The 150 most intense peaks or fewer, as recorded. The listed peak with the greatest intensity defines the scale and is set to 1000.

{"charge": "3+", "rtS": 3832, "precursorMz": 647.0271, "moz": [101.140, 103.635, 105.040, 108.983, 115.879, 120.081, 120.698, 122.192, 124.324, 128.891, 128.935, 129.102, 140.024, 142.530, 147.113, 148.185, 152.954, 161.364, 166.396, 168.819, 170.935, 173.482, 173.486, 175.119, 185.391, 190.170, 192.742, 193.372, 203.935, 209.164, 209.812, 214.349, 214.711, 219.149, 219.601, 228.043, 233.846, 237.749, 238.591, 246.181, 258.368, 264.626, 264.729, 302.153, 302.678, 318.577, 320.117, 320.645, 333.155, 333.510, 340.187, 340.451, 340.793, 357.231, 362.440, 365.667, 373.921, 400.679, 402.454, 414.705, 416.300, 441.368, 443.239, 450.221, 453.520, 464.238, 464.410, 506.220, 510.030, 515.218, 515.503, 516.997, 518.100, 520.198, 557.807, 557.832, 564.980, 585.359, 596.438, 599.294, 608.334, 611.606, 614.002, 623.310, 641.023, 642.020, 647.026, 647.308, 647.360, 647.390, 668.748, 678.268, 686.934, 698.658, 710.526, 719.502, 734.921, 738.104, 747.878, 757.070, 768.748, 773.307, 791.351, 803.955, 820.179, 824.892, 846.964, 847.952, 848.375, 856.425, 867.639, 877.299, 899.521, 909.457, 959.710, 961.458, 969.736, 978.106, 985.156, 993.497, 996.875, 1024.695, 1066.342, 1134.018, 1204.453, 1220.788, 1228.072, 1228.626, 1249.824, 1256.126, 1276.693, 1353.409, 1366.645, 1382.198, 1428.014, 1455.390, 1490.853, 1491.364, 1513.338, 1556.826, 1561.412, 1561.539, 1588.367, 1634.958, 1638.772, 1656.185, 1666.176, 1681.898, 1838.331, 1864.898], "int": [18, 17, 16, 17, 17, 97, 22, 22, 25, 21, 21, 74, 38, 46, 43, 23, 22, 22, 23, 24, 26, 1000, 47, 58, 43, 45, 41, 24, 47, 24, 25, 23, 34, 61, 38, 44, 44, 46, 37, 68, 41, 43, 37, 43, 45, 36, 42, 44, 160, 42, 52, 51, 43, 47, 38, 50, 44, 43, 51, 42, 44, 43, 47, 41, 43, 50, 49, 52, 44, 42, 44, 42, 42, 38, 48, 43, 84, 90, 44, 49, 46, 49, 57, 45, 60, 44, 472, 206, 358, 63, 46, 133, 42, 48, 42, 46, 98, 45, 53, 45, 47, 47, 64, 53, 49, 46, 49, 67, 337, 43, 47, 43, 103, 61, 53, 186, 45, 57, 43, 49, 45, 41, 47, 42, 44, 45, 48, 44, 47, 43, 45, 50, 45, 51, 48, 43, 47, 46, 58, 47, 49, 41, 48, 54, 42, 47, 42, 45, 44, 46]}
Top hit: VFSHGAVQTIADKPIEVK, 90%
Precursor error: +1.0 ppm
Bonds covered: 10 of 17
Protein: RRM domain-containing protein (CHLRE_07g330300v5, A0A2K3DJU4)
Residues: 164-181
Taxon: Chlamydomonas reinhardtii
Precursor neutral mass: 1938.059 Da
Marked peaks: 147.11 y1+ | 246.18 y2+ | 585.36 y5+ | 357.23 y6++ | 899.52 y8+ | 734.92 y14++ | 846.96 y16++ | 564.98 y16+++ | 614.00 y17+++ | 599.29 b6+ | 464.24 b9++ | 129.10 y1-H2O+ | 909.46 b9-H2O+ | 219.15 a2+ | 641.02 precursor-H2O+++ | 647.03 precursor+++ | 120.08 imm. F | 647.36 precursor+++ isotope

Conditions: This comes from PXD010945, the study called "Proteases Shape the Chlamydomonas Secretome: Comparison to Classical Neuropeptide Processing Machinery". The sample was obtained from Chlamydomonas reinhardtii. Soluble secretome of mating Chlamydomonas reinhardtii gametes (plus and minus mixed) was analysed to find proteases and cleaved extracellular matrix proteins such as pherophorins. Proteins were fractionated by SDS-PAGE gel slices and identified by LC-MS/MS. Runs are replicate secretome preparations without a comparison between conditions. Sample conditions: material: soluble secretome of mating gametes; extract: SDS-PAGE gel slice, tryptic digest. Protease used: trypsin. MS2 spectra: HCD, acquired on Orbitrap Fusion.